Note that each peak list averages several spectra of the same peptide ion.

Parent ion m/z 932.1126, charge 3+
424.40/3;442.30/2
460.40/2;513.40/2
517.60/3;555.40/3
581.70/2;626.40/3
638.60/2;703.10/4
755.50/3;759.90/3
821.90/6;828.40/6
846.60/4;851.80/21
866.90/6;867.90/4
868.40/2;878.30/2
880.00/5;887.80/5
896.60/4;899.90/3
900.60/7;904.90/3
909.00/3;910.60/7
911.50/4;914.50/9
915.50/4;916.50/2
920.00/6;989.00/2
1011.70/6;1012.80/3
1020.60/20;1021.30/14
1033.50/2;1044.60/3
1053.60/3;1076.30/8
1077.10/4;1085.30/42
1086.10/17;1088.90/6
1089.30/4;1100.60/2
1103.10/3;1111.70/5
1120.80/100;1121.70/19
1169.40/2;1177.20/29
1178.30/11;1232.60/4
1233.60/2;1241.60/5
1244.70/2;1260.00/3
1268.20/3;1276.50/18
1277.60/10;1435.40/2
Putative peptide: IEAQLAEC[Carbamidomethyl]M[Oxidation]SQLELEDTNTDALRK (confidence 99%)
Mods: carbamidomethylation on C8 and oxidation on M9 | Formula: C114H192N32O45S2 | Bonds covered: 8 of 23 | Taxon: Schizosaccharomyces pombe | Order taken from the database: I1-E2, A3-Q4, C8-M9, S10-L12, E13-E15, D16-K24
Fragment assignments: y9+ = 1033.50 | y12++ = 703.10 | y15++ = 866.90 | y17++ = 1020.60 | y18++ = 1085.30 | y19++ = 1120.80 | y20++ = 1177.20 | y22++ = 1276.50 | y22+++ = 851.80 | b4+ = 442.30 | b5+ = 555.40 | b6+ = 626.40 | b7+ = 755.50 | y18-H2O++ or y18-NH3++ = 1076.30

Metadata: The sample was prepared from Schizosaccharomyces pombe. Fragment ions were generated by CID. Fragments were measured at unit resolution, so match them within 0.5 m/z.